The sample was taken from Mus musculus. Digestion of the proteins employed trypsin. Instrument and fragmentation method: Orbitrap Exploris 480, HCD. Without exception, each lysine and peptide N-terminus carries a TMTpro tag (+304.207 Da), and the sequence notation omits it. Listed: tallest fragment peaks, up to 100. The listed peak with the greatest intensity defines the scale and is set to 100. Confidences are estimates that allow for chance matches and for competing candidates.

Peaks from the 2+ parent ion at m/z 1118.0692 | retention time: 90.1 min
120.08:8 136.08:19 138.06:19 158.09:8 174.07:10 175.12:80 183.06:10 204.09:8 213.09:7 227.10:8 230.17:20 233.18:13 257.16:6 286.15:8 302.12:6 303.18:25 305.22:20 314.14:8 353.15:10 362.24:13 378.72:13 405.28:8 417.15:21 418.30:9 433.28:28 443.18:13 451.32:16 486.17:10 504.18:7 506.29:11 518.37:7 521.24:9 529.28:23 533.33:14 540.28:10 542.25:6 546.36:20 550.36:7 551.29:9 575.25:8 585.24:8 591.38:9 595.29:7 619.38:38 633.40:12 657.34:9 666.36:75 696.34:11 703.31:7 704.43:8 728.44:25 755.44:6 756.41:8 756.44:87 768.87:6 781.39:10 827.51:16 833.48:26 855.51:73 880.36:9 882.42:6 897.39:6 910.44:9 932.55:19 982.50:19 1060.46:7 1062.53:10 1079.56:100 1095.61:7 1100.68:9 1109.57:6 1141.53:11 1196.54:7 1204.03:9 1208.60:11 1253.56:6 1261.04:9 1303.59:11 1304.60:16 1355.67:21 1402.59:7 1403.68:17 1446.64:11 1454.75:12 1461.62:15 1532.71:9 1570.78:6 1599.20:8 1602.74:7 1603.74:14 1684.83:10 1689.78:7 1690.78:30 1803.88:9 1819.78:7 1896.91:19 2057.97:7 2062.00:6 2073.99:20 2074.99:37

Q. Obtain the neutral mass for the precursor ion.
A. Result 2234.124 Da; calc: (m/z − 1.00728) × 2.

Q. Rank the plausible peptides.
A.
1. GAISAEVYTEEDAASYVR | near certain, 99%

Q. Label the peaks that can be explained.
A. 136.08 is imm. Y | 158.09 is y1-NH3 | 175.12 is y1 | 257.16 is y2-NH3 | 305.22 is intact tag | 362.24 is b1 | 405.28 is a2 | 433.28 is b2 | 518.37 is a3 | 546.36 is b3 | 633.40 is b4 | 666.36 is y6 | 704.43 is b5 | 781.39 is y7 | 833.48 is b6 | 910.44 is y8 | 932.55 is b7 | 1095.61 is b8 | 1303.59 is y11 | 1304.60 is y11 isotope | 1454.75 is b11 | 1602.74 is y14 | 1689.78 is y15